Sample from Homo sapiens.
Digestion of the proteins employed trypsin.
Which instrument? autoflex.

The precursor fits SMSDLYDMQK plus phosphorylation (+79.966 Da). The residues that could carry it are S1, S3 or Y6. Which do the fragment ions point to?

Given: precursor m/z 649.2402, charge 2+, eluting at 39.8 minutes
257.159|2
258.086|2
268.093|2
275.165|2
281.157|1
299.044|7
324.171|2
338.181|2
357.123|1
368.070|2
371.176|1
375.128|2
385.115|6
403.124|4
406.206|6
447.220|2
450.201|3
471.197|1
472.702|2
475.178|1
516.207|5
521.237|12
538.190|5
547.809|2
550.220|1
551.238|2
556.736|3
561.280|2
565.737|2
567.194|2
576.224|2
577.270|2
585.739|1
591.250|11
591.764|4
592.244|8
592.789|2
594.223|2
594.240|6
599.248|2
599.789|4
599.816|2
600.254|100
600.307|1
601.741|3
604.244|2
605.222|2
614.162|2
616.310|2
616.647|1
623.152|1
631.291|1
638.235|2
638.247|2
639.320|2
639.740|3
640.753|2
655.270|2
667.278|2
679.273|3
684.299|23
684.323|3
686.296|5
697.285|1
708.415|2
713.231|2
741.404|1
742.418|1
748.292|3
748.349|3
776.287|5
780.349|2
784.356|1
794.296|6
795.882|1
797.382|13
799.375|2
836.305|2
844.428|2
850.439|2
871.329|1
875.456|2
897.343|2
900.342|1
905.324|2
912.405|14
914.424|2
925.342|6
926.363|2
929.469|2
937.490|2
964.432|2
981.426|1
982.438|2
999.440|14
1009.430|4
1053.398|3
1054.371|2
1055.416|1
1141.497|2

The modification is placed on S1, which gives S[+79.9663]MSDLYDMQK. Supporting ion data: b_2 at 299.044, y_9^2+ at 565.737 and y_8 at 999.440. Fit: S1, not S3. y_5 at 684.299, y_7 at 912.405 and y_8 at 999.440 can be matched with the modification on S1, but not with it on Y6.

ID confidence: 0.99
Matched peaks: 257.159 -> y_2-H2O; 275.165 -> y_2; 299.044 -> b_2; 368.070 -> b_3-H2O; 375.128 -> internal-DMQ; 403.124 -> b_4-H3PO4; 406.206 -> y_3; 516.207 -> b_5-H3PO4; 521.237 -> y_4; 538.190 -> internal-YDMQ; 556.736 -> y_9-H2O^2+; 565.737 -> y_9^2+; 600.254 -> precursor-H3PO4^2+; 667.278 -> y_5-NH3; 679.273 -> b_6-H3PO4; 684.299 -> y_5; 780.349 -> y_6-NH3; 794.296 -> b_7-H3PO4; 797.382 -> y_6; 912.405 -> y_7; 925.342 -> b_8-H3PO4; 981.426 -> y_8-H2O; 999.440 -> y_8; 1053.398 -> b_9-H3PO4